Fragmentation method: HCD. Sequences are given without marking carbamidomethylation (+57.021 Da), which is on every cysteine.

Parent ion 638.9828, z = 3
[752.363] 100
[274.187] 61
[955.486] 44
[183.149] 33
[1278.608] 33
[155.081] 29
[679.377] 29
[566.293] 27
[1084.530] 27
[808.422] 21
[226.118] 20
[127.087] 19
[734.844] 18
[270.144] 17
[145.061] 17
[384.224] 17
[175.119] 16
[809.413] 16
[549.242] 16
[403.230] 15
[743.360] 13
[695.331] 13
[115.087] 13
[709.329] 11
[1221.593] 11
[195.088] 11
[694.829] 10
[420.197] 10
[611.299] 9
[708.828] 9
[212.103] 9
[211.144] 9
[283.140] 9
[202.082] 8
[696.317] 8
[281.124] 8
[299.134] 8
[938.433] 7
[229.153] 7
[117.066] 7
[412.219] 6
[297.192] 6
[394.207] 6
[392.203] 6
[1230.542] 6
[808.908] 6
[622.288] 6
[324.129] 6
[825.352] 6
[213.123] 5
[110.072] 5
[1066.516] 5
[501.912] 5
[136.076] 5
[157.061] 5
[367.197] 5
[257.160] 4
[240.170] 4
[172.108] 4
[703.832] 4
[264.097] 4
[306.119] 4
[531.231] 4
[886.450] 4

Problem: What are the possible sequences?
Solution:
1. SGGPLPQGHEFELYEVR - very strong, 99%

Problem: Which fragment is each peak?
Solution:
- y1 +R, 175.12
- y2 +V, 274.19
- y3 +E, 403.23
- y4 +Y, 566.29
- y5 +L, 679.38
- y6 +E, 808.42
- y7 +F, 955.49
- y8 +E, 1084.53
- y9 +H, 1221.59
- y9^2+, 611.30
- y10 +G, 1278.61
- y11^2+ +Q, 703.83
- y12^2+ +P, 752.36
- y13^2+ +L, 808.91
- b2 +SG, 145.06
- b3 +G, 202.08
- b4 +P, 299.13
- b5 +L, 412.22
- y2-NH3, 257.16
- y8-H2O, 1066.52
- y11-H2O^2+, 694.83
- y11-NH3^2+, 695.33
- y12-H2O^2+, 743.36
- b4-H2O, 281.12
- b5-H2O, 394.21
- a2, 117.07
- a5, 384.22
- int GP-CO, 127.09
- int GP, 155.08
- int PL-CO, 183.15
- int GH, 195.09
- int PL, 211.14
- int GGP, 212.10
- int PQ, 226.12
- int PQG, 283.14
- int GHE-H2O, 306.12
- int GHE, 324.13
- int PQGH, 420.20
- int PQGHE, 549.24
- imm(H), 110.07
- imm(Y), 136.08

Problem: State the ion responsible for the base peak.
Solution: The ion y12^2+ accounts for m/z 752.363: the last 12 residues (PQGHEFELYEVR), charge 2+.

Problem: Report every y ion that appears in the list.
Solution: y1, y2, y3, y4, y5, y6, y7, y8, y9, y10, y11, y12 and y13.